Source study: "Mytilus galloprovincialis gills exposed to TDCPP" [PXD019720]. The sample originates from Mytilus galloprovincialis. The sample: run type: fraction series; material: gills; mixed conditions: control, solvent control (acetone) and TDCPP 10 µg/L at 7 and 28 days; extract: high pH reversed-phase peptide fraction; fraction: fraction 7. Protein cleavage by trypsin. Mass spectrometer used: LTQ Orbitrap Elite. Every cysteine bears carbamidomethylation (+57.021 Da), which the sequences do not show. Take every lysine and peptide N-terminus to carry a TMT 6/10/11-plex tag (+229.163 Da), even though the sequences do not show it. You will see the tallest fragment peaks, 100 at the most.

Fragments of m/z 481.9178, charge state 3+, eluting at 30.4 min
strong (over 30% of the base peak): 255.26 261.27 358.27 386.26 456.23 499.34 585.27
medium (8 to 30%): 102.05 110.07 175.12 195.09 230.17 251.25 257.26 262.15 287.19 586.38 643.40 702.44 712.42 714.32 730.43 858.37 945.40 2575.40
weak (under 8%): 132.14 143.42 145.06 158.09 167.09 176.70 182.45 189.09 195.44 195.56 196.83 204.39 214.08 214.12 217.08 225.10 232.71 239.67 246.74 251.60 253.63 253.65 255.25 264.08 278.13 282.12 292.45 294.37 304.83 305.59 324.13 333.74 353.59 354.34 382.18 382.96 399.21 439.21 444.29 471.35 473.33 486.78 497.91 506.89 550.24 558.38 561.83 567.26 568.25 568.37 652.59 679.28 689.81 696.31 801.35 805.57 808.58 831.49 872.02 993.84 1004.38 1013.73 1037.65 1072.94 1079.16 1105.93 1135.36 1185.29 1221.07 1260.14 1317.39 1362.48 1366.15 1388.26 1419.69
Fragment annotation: 175.12: y1, 262.15: y2, 399.21: y3, 456.23: y4, 585.27: y5, 714.32: y6, 801.35: y7, 858.37: y8, 945.40: y9, 287.19: b1, 386.26: b2, 499.34: b3, 586.38: b4, 643.40: b5, 730.43: b6, 158.09: y1-NH3, 382.18: y3-NH3, 439.21: y4-NH3, 567.26: y5-H2O, 568.25: y5-NH3, 696.31: y6-H2O, 568.37: b4-H2O, 712.42: b6-H2O, 358.27: a2, 471.35: a3, 558.38: a4, 702.44: a6, 145.06: internal SG, 167.09: internal GH-CO, 189.09: internal SE-CO, 195.09: internal GH, 217.08: internal SE, 225.10: internal HS, 282.12: internal GHS, 324.13: internal EGH, 102.05: imm. E, 110.07: imm. H, 230.17: tag ion
Call: GVISGSEEGHSR
Assignment confidence: confident, 99%
PTMs: only the fixed ones; Molecular formula: C56[13C]4H99N18[15N]O22; Calculated monoisotopic mass: 1442.7317 Da; Precursor mass error: -0.1 ppm; Share of listed intensity explained: 67%; Bonds covered: 11 of 11; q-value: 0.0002; Protein match: non-specific protein-tyrosine kinase (MGAL_10B044304, A0A8B6BS95); Species: Mytilus galloprovincialis; Neutral mass: 1442.732 Da; Order taken from the database: none